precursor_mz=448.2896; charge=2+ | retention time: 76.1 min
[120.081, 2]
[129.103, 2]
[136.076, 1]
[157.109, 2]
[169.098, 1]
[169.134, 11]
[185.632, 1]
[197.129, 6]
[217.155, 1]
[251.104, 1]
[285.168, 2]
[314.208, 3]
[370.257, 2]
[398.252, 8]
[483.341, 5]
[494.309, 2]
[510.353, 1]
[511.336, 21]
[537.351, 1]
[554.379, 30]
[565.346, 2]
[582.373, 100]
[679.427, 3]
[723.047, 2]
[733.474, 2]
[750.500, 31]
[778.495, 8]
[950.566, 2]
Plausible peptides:
1. RQILAPVV	60%
2. RQLLAPVV	40%
Peaks accounted for under the best match: internal AP (169.098), internal PV-28 (169.134), internal PV (197.129), y2 (217.155), b2 (285.168), y3 (314.208), a3 (370.257), b3 (398.252), a4 (483.341), b4-17 (494.309), b4 (511.336), a5 (554.379), b5-17 (565.346), b5 (582.373), b6 (679.427), a7 (750.500), b7 (778.495)

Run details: organism=Homo sapiens. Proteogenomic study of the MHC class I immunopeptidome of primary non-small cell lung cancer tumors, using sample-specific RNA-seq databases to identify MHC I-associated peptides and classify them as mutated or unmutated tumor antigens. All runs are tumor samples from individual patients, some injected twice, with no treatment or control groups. Recorded for this sample: material: lung tumor tissue; clinical group: non-small cell lung carcinoma; extract: MHC class I immunoprecipitation (W6/32), eluted peptides. Note that the peptides were measured with no protease digestion. Measured on orbitrap.